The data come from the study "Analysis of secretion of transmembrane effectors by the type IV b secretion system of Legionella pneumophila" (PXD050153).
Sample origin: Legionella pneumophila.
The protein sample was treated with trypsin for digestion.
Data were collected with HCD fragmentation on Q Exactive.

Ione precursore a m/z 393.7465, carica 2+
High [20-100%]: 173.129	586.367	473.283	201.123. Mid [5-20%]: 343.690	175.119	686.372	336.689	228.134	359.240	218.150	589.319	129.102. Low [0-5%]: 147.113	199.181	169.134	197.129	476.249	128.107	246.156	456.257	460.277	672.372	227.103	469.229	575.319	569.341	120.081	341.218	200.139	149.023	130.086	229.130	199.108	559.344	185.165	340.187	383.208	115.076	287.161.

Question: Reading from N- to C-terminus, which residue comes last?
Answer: R, that is, arginine.

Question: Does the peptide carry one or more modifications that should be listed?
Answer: None to report.

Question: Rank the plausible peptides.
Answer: SILNLAR (99%)

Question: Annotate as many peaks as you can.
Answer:
* 173.129 = a2
* 175.119 = y1
* 200.139 = LN-28 internal
* 201.123 = b2
* 228.134 = LN internal
* 229.130 = y2-17
* 246.156 = y2
* 341.218 = ILN internal
* 359.240 = y3
* 456.257 = y4-17
* 473.283 = y4
* 569.341 = y5-17
* 586.367 = y5

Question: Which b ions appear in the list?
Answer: b2.

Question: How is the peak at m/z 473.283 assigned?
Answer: m/z 473.283 corresponds to y4, i.e. the last 4 residues (NLAR), charge 1+.

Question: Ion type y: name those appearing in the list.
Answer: y1, y2, y3, y4 and y5.